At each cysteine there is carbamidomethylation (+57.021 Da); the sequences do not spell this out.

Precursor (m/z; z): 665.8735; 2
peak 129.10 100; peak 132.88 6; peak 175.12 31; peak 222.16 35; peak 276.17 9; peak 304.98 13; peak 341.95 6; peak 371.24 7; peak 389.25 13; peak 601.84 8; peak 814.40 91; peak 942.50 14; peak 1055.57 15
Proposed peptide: KFIKPGVEQER 0.99
Modified residues: none; Matched intensity: 54%; Bonds covered: 5 of 10; Protein's organism: Mus musculus; Observed mass: 1329.732 Da; Order taken from the database: P5-E10
Peak identities: [(175.12, "y1"), (276.17, "b2"), (371.24, "b3-H2O"), (389.25, "b3"), (601.84, "y10 2+"), (814.40, "y7"), (942.50, "y8"), (1055.57, "y9")]

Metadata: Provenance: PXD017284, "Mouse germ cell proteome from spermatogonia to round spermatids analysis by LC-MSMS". Species: Mus musculus. Conditions of this sample: material: male germ cells; fraction: fraction 3. Protease used: trypsin. Fragment spectra were generated by HCD and measured on Q Exactive HF.